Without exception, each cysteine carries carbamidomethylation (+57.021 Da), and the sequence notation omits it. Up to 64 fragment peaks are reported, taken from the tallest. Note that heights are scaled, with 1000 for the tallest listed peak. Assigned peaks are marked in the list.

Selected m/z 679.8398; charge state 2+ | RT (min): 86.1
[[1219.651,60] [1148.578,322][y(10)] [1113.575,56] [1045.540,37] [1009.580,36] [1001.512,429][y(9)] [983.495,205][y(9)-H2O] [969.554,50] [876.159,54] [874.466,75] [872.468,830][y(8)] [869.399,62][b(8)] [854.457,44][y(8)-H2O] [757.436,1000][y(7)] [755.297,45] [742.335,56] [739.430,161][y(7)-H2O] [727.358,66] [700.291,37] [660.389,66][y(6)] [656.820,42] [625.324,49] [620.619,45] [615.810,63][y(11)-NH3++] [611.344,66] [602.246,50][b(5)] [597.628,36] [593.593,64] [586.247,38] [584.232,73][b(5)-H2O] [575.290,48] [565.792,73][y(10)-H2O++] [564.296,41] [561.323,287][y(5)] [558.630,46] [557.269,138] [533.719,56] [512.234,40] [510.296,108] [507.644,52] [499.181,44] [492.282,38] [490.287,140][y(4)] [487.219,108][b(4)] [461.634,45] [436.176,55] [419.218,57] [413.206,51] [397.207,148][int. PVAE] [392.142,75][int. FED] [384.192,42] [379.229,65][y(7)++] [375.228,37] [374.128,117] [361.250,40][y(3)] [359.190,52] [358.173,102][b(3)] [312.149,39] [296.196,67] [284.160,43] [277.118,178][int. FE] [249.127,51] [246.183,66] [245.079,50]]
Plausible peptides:
- [-17.0265]-QVFEDPVAELTK, high
Molecular formula: C62H95N13O21 | Calculated mass: 1357.6765 Da | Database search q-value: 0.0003

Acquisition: enzyme=trypsin. Source instrument: timsTOF Pro.